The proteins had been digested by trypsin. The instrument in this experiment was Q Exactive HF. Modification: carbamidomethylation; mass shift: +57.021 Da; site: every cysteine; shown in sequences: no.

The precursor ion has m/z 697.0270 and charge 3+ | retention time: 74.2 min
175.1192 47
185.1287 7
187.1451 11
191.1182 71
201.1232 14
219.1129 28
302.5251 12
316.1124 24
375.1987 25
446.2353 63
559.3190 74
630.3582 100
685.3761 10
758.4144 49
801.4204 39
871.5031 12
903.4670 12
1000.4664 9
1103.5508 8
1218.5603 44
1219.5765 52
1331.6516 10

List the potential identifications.
1) AFTLNRAEAEDLQALAAER: 99%

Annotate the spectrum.
ion	m/z
y1	175.1192
internal AL	185.1287
a2	191.1182
b2	219.1129
internal AED	316.1124
y3	375.1987
y4	446.2353
y5	559.3190
y6	630.3582
b6-H2O	685.3761
y7	758.4144
y8	871.5031
b8	903.4670
b10	1103.5508
b12	1331.6516